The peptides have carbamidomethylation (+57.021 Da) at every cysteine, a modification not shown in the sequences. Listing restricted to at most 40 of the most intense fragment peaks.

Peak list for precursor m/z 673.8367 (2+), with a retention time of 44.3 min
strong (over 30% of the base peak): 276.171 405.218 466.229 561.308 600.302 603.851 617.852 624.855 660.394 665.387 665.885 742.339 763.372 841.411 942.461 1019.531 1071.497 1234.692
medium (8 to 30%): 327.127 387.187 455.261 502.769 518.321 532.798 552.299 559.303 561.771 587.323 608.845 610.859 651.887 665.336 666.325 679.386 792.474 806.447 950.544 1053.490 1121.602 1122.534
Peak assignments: b(2) 276.171, b(3) 405.218, y(4) 466.229, b(5)-18 587.323, y(10)^2 600.302, y(6) 742.339, y(7) 841.411, y(8) 942.461, y(9)-18 1053.490, y(9) 1071.497
Plausible peptides:
1. FKETVFEGFDK - 0.99
Modified residues: none
Elemental formula: C64H91N13O19
Theoretical neutral mass: 1345.6554 Da
Explained intensity: 32%
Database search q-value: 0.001
Measured neutral mass: 1345.659 Da
Stretches of unproven order: F6-E7, G8-K11

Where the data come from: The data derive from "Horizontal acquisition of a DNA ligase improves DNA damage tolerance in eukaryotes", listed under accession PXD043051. Source species: Adineta vaga. Sample conditions: material: whole animal soluble protein extract. The digest was prepared with trypsin. Instrument | timsTOF Pro.